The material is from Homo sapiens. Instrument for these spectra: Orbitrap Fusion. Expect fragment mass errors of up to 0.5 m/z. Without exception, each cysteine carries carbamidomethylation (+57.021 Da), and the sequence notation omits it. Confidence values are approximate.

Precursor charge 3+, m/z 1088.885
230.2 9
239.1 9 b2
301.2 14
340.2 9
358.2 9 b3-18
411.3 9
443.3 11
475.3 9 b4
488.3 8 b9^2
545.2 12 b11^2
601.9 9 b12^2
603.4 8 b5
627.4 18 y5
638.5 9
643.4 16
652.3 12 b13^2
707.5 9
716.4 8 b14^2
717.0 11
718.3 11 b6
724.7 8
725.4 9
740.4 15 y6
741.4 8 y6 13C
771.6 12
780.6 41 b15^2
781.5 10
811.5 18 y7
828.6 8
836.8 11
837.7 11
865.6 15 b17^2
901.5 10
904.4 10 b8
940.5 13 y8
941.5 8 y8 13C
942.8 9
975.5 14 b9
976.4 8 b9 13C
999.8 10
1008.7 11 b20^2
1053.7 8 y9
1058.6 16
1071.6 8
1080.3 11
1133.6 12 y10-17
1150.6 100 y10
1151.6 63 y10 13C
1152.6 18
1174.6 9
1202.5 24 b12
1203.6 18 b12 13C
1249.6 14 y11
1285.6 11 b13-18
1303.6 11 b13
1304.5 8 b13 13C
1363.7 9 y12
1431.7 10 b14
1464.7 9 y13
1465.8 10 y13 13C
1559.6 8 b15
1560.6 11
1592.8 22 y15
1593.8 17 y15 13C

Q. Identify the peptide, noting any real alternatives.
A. HTHVQDGEAGGITQQIGATNVPLEAINEQTK[Label:13C(6)15N(2)] (prob. 99%)

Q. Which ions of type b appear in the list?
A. b2, b4, b5, b6, b8, b9, b11, b12, b13, b14, b15, b17 and b20.

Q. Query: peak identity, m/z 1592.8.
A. m/z 1592.8 is y15: the last 15 residues (GATNVPLEAINEQTK), charge 1+.

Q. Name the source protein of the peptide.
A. Eukaryotic translation initiation factor 5B (EIF5B, O60841), residues 653 to 683.

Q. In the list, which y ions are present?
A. y5, y6, y7, y8, y9, y10, y11, y12, y13 and y15.